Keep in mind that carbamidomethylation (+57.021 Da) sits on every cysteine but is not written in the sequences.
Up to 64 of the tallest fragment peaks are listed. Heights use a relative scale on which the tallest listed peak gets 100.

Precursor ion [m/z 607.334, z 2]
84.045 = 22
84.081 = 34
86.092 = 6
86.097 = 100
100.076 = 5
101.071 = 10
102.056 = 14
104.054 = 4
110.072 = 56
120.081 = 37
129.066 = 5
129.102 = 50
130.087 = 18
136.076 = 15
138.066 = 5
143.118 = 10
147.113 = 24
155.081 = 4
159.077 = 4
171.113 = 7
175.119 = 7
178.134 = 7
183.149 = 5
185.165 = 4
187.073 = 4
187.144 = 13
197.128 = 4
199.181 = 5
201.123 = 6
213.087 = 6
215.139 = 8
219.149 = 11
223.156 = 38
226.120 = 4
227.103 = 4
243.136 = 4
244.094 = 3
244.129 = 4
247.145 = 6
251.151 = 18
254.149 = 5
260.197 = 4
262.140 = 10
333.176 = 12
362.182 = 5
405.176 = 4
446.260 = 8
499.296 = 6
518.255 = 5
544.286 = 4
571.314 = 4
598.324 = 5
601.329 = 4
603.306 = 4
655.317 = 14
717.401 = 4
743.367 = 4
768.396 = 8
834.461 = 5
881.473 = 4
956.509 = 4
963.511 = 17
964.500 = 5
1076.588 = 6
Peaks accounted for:
147.113 y1 +K
262.140 y2 +D
333.176 y3 +A
446.260 y4 +L
834.461 y7 +FQI
963.511 y8 +E
1076.588 y9 +I
251.151 b2 +HI
655.317 b5 +EFQ
768.396 b6 +I
881.473 b7 +L
129.102 y1-18
130.087 y1-17
244.129 y2-18
362.182 b3-18
223.156 a2
598.324 precursor-18^2+
405.176 EFQ internal
518.255 IEFQ internal
84.045 imm E-18
84.081 imm K-17
86.097 imm L/I
101.071 imm Q
102.056 imm E
110.072 imm H
120.081 imm F
Rank 1: HIEFQILADK (almost certain, 99%)
Calculated mass: 1212.6503 Da | Share of listed intensity explained: 71% | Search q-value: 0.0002 | From protein: Biotin carboxylase (accC, B0MI45) | Protein positions: 208-217 | Species: Anaerostipes caccae | Measured neutral mass: 1212.653 Da

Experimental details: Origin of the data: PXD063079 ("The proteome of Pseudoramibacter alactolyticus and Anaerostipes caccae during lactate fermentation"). Species listed for the study: Anaerostipes caccae and Pseudoramibacter alactolyticus. The sample: material: cells; time: mid-exponential phase. The sample was digested using trypsin. Fragment spectra were generated by HCD and measured on Q Exactive.